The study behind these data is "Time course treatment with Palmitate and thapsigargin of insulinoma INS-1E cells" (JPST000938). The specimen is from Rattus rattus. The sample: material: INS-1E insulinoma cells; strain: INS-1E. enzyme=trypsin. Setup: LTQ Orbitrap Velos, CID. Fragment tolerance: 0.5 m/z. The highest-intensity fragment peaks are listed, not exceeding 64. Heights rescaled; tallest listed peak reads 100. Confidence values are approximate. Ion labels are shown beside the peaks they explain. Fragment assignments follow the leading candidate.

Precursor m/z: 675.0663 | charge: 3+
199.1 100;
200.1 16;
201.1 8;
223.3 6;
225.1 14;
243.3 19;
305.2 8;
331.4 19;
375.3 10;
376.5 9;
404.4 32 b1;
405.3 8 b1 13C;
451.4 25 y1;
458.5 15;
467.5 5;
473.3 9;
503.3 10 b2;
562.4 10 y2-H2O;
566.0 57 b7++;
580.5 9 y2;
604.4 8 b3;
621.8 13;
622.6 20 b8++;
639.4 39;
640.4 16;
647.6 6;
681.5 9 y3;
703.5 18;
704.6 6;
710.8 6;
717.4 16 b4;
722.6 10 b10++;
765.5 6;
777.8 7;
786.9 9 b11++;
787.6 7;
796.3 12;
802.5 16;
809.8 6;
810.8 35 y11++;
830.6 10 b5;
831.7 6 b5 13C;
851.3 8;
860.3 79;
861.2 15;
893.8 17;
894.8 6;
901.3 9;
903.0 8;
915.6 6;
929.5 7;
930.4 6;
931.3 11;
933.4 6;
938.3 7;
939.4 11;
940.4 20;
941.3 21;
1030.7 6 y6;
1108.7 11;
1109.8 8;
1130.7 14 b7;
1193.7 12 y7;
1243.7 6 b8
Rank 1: (+304.21)-VVTLLYDLVTEK(+304.21) with a sodium ion in place of a proton (+21.982 Da) (unlocalised), 0.90
Neutral mass: 2022.177 Da